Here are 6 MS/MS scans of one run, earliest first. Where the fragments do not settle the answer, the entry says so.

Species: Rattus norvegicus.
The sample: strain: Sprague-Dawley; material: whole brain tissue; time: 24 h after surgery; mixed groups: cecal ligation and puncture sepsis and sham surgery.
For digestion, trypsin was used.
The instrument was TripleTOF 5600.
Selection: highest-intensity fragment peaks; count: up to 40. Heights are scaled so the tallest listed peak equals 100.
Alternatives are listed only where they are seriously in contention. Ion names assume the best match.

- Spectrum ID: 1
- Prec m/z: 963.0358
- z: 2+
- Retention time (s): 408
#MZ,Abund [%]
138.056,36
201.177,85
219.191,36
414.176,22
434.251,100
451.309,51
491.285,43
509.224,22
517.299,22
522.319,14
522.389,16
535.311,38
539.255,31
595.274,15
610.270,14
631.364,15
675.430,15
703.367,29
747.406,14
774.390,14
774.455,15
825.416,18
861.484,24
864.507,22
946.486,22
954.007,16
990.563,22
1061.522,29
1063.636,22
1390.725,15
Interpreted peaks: 451.309: y1, 864.507: y6, 1390.725: y12, 434.251: b1, 535.311: b2, 1061.522: b8, 517.299: b2-H2O, 954.007: parent-H2O++
ID: [iTRAQ8plex]-ETPAASEAPSSAAK[iTRAQ8plex] (about even)
Measured neutral mass: 1924.057 Da

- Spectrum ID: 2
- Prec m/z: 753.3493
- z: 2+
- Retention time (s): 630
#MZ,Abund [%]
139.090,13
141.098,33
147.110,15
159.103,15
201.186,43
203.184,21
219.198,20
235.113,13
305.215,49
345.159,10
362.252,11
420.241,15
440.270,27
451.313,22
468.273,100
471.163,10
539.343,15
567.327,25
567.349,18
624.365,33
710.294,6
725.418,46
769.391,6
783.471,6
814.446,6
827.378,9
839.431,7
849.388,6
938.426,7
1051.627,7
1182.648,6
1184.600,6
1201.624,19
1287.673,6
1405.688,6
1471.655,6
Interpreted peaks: no ion series assigned
ID: unassigned
Measured neutral mass: 1504.684 Da

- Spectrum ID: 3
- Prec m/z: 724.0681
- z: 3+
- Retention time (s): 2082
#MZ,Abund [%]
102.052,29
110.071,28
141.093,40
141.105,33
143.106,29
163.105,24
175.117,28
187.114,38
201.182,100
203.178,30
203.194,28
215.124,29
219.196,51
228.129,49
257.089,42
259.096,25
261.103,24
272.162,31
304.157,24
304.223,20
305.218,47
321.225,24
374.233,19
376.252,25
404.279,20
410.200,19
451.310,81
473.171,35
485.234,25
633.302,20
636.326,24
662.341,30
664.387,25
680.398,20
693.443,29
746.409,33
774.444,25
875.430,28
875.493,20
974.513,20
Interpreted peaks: no ion series assigned
ID: no peptide assigned
Measured neutral mass: 2169.182 Da

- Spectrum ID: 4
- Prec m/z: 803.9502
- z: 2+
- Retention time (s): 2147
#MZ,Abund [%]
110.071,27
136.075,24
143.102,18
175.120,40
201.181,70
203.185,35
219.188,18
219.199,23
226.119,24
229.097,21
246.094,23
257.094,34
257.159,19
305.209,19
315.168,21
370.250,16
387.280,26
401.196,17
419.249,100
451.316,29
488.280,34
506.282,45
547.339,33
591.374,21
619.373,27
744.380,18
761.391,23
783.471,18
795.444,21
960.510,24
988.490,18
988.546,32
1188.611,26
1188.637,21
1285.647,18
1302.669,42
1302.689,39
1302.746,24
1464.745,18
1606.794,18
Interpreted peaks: 451.316: y1, 988.546: y5, 1188.637: y7, 419.249: b1, 506.282: b2, 619.373: b3, 488.280: b2-H2O, 591.374: a3, 795.444: parent-NH3++, 305.209: whole tag
ID: [iTRAQ8plex]-NSLFDFQK[iTRAQ8plex] (less likely)
Measured neutral mass: 1605.886 Da

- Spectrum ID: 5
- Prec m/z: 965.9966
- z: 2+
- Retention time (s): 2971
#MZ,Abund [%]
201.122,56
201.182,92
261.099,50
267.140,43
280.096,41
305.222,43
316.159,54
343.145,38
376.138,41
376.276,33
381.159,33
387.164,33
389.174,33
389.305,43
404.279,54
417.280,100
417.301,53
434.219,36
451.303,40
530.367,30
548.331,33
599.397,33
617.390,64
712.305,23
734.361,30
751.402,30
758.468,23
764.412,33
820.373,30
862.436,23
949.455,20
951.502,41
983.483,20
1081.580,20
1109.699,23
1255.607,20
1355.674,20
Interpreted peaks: no ion series assigned
ID: not identified
Measured neutral mass: 1929.979 Da

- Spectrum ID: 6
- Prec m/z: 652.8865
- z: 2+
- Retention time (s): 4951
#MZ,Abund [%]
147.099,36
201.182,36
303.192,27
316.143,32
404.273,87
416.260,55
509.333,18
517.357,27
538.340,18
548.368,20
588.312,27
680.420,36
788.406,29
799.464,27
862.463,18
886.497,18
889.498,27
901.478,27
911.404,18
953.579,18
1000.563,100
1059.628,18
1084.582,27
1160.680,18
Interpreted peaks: no ion series assigned
ID: no peptide assigned
Measured neutral mass: 1303.758 Da